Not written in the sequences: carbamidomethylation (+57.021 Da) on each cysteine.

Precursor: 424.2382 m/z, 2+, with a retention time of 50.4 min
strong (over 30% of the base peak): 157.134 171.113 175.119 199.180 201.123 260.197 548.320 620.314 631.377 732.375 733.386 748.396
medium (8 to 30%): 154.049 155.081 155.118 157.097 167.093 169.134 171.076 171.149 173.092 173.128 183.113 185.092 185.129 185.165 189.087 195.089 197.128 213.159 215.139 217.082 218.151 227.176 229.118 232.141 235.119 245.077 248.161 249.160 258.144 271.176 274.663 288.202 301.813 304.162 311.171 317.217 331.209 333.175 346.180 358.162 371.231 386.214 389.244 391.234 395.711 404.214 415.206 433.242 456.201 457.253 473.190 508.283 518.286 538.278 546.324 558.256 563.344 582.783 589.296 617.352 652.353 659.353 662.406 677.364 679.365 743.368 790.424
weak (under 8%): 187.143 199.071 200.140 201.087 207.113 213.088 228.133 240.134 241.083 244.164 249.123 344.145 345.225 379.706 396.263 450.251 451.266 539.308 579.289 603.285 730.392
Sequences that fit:
* VAEPYIR [near certain]
Modifications: none; Explained intensity: 21%; Cleavages seen: 6 of 6; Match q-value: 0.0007; Protein match: Uridylate kinase (pyrH, O66929); Residues whose order the peaks leave open: none
Ions assigned: 171.113 [b2] | 175.119 [y1] | 271.176 [y2-NH3] | 274.663 [y4²⁺] | 288.202 [y2] | 451.266 [y3] | 548.320 [y4] | 659.353 [y5-H2O] | 677.364 [y5] | 730.392 [y6-H2O] | 748.396 [y6]

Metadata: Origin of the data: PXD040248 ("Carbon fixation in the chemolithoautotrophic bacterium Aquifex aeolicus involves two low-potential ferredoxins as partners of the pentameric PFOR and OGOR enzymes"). The sample was obtained from Aquifex aeolicus. Conditions of this sample: strain: VF5; material: cells; medium: SME mineral medium with thiosulfate under H2/CO2; time: late exponential phase; extract: total protein extract (5% SDS), S-Trap digestion. The digesting enzyme was trypsin. The mass spectrometer used was Q Exactive, with HCD as the fragmentation method.